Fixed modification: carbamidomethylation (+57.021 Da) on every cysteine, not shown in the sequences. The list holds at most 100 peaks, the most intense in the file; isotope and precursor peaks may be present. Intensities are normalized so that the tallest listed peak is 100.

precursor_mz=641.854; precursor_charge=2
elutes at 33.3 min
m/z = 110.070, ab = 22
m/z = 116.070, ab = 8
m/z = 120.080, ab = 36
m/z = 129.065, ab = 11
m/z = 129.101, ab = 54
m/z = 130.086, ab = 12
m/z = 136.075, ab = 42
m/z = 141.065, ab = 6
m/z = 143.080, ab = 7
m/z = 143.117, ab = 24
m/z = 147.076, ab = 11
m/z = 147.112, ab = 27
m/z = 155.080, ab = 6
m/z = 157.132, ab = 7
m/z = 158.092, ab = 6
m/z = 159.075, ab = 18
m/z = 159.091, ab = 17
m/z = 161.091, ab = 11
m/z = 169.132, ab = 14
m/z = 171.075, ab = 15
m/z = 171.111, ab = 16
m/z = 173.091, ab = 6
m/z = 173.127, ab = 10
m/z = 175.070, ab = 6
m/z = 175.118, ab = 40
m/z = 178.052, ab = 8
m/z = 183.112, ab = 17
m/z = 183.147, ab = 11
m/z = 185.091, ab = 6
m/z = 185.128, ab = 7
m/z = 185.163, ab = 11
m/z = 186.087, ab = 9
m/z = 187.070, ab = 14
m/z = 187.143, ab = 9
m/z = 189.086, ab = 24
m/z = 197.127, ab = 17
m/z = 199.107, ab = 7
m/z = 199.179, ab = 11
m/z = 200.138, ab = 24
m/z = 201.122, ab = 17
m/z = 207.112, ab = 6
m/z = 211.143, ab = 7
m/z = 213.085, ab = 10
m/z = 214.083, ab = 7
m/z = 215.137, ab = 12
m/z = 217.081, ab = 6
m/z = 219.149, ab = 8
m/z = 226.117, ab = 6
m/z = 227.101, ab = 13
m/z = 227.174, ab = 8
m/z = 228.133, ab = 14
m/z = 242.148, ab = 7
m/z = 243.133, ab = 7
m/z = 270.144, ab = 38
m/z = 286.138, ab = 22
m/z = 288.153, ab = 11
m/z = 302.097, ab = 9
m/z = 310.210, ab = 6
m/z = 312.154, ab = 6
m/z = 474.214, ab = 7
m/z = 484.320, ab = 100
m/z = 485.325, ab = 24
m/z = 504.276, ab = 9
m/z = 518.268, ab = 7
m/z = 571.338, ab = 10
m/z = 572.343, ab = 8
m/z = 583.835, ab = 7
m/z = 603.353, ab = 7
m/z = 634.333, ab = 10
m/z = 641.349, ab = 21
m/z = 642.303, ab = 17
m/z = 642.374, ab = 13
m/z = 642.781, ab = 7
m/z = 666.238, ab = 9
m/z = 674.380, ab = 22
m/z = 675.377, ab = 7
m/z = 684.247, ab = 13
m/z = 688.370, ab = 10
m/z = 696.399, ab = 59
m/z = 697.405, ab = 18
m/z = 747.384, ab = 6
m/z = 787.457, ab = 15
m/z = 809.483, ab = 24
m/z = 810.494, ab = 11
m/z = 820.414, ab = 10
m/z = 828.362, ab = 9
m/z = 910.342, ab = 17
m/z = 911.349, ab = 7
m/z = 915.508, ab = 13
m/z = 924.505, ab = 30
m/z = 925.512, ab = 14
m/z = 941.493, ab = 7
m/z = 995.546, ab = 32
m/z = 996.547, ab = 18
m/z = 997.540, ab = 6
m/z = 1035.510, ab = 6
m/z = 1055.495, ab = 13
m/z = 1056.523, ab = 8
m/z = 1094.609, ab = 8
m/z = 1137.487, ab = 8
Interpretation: STVADLPDPVIR (secure, 99%)
PTMs: none; Calculated mass: 1281.6929 Da; Share of listed intensity explained: 35%; Bond coverage: 7 of 11; Observed mass: 1281.693 Da
Fragment annotation:
158.092,y1-NH3
161.091,a2
171.075,b2-H2O
175.118,y1
189.086,b2
270.144,b3-H2O
286.138,internal VAD
288.153,b3
310.210,internal PVI
312.154,internal DPV
474.214,b5
484.320,y4
485.325,y4 M+1
696.399,y6
697.405,y6 M+1
809.483,y7
924.505,y8
925.512,y8 M+1
995.546,y9
996.547,y9 M+1
1094.609,y10

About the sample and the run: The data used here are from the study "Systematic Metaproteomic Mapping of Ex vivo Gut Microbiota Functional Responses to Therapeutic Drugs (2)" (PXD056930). Experimental condition: organism: human gut metagenome; material: feces (ex vivo cultured gut microbiota). Protein digestion was performed with trypsin. MS2 spectra: HCD, acquired on Orbitrap Exploris 480.